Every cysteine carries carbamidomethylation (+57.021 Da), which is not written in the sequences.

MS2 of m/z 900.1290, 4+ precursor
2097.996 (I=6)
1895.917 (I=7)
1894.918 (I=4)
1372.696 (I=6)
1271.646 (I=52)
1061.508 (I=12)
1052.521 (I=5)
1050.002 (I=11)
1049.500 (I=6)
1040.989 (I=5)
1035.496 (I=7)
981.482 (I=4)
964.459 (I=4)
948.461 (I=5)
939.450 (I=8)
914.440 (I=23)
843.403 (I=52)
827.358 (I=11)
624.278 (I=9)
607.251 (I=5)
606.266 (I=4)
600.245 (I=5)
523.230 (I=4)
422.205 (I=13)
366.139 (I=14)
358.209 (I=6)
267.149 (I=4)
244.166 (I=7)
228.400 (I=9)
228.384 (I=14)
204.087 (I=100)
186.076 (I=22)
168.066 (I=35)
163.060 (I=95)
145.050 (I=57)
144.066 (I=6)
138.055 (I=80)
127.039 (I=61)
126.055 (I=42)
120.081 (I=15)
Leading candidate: FFN[+1702.5813]NTPLFAPCVENPK, probability 90%
PTMs: an N-glycan of composition HexNAc2Hex8 on N3
Elemental formula: C152H233N23O74S
Precursor mass error: -0.8 ppm
Cleavages seen: 7 of 15
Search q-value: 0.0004
Observed mass: 3596.487 Da
Identified fragments: 120.081 imm F | 138.055 HexNAc fragment oxonium | 144.066 HexNAc fragment oxonium | 168.066 HexNAc-2H2O oxonium | 186.076 HexNAc-H2O oxonium | 204.087 HexNAc oxonium | 244.166 y2+ | 267.149 a2+ | 358.209 y3+ | 366.139 HexHexNAc oxonium | 422.205 y7++ | 523.230 b4+ | 600.245 PCVEN internal | 606.266 b5-H2O+ | 607.251 b5-NH3+ | 624.278 b5+ | 843.403 y7+ | 914.440 y8+ | 964.459 b8-NH3+ | 981.482 b8+ | 1035.496 b9-NH3+ | 1049.500 Y1++ | 1050.002 Y1++ M+1 | 1052.521 b9+ | 1061.508 y9+ | 1271.646 y11+ | 1372.696 y12+ | 1894.918 Y0+ | 1895.917 Y0+ M+1 | 2097.996 Y1+

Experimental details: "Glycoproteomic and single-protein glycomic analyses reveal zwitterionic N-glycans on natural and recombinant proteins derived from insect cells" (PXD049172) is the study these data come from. Organisms in this study: Spodoptera frugiperda and Trichoplusia ni. Sf9 cells grown 4 days in plain IPL-41 medium, lysed in urea, reduced, alkylated and trypsin-digested; C18-SPE cleanup, then IP-HILIC (TSK-Amide 80) glycopeptide fractionation; data-dependent nanoLC-ESI-MS/MS on an Orbitrap Exploris 480. Sample details: strain: Sf9; material: whole cell lysate; medium: IPL-41 medium without additives; time: 4 days; extract: tryptic glycopeptides, IP-HILIC enriched; fraction: IP-HILIC fraction 35. Cleavage enzyme: trypsin. The measurements were made on Orbitrap Exploris 480.